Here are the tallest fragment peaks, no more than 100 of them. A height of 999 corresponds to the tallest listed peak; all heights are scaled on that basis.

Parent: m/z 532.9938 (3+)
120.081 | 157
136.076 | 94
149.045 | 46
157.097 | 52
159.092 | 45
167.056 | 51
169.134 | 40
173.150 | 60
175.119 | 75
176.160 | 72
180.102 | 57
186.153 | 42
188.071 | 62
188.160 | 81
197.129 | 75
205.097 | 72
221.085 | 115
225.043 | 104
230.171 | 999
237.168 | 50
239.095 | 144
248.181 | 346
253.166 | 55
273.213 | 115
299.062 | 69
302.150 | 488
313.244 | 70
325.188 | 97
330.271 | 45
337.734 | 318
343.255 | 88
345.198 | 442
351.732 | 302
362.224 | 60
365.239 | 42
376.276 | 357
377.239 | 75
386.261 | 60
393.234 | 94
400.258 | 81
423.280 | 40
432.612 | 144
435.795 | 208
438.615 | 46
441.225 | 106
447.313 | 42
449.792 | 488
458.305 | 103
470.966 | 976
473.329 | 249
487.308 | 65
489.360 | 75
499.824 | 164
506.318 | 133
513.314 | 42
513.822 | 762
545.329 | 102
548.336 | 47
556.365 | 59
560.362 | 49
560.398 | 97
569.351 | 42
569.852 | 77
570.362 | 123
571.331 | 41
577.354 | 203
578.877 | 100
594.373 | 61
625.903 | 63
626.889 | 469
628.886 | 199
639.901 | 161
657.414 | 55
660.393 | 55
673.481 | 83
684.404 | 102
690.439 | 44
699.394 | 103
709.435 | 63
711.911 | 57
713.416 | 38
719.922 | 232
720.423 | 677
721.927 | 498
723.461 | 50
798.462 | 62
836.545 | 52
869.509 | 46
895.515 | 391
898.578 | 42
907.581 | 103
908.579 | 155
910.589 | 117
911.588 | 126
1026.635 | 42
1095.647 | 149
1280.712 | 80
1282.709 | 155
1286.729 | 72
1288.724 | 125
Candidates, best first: {"[+229.1629]-DK[+229.1629]PVQIRPW": "99%"}
Modified residues: a TMT 6/10/11-plex tag on the N-terminus and a TMT 6/10/11-plex tag on K2 | Precursor error: +2.6 ppm | Intensity explained: 36% | Cleavage: one end was not made by the enzyme | Residues the ladder does not order: none
Annotation: 205.10 y1; 302.15 y2; 571.33 y4; 699.39 y5; 798.46 y6; 895.52 y7; 626.89 y8^2; 345.20 b1; 351.73 b2^2; 400.26 b3^2; 898.58 b4; 449.79 b4^2; 1026.64 b5; 513.82 b5^2; 570.36 b6^2; 441.23 y3-17; 639.90 b7-17^2; 325.19 PVQ internal; 594.37 PVQIR internal; 159.09 W immonium; 230.17 tag ion

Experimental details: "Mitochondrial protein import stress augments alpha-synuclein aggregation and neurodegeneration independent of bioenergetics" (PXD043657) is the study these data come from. Sample source (organism): Mus musculus. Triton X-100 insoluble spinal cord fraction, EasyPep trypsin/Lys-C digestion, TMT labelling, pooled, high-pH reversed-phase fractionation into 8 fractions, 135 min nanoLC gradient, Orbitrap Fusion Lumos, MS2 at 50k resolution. Recorded for this sample: material: spinal cord, Triton X-100 insoluble fraction; extract: 0.5% Triton X-100 insoluble fraction. Digestion: trypsin. For these measurements the instrument was Orbitrap Fusion Lumos.